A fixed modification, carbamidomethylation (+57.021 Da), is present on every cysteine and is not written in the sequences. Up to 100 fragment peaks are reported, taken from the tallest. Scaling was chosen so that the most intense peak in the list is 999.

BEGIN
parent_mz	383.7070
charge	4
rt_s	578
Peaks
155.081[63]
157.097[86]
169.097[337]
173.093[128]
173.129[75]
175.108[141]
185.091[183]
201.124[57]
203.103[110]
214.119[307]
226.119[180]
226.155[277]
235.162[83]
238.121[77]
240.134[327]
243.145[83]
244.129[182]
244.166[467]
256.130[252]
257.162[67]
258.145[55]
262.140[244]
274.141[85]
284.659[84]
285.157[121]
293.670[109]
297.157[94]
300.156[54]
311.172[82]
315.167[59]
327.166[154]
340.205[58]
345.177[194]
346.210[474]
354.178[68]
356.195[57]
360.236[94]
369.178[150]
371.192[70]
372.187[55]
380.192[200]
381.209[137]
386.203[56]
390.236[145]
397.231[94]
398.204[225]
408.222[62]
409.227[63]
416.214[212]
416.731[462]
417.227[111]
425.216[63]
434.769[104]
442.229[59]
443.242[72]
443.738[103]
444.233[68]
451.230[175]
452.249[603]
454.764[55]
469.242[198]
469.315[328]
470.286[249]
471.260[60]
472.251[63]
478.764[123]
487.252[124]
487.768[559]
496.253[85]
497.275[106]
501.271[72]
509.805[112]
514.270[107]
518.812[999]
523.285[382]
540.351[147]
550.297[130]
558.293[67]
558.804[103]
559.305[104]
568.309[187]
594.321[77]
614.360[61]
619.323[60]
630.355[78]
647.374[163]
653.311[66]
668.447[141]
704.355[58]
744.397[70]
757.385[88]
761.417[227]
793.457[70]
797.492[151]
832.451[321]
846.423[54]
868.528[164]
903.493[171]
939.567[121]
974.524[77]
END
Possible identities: {"TTAAAAAAAANKEKDK": "99%"}
Mass error: -0.8 ppm; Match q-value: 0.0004; Source protein: Histone H2A (LOC104217304, A0A1U7VCM2); Location: 14-29; Precursor neutral mass: 1530.799 Da
Peaks accounted for:
452.25	y8++
487.77	y9++
416.73	y7++
523.29	y10++
240.13	int(KE-H2O)
832.45	y7
214.12	int(AAA)
256.13	b3-H2O
262.14	y2
761.42	y6
398.20	b5-H2O
416.21	b5
469.24	b6-H2O
345.18	b4
185.09	b2-H2O
244.13	y2-H2O
903.49	y8
647.37	y5
327.17	b4-H2O
390.24	y3
175.11	a2
381.21	y6++
550.30	y11-NH3++
173.09	int(TA)
487.25	b6
478.76	y9-H2O++
285.16	int(AAAA)
203.10	b2
559.31	y11++ M+1
558.80	y11++
443.74	y8-NH3++
274.14	b3
243.15	int(NK)
594.32	y12++
974.52	y9
501.27	y4-H2O
443.24	y8-H2O++
744.40	y6-NH3
354.18	int(NKE-H2O)
558.29	b7
155.08	int(TA-H2O)
408.22	y7-NH3++
315.17	int(TAAA)
258.15	int(KE)
372.19	int(NKE)

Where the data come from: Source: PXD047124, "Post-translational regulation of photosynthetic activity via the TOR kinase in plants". The sample was obtained from Nicotiana benthamiana. The protein sample was treated with trypsin for digestion. Precursors were fragmented using HCD; instrument: Q Exactive.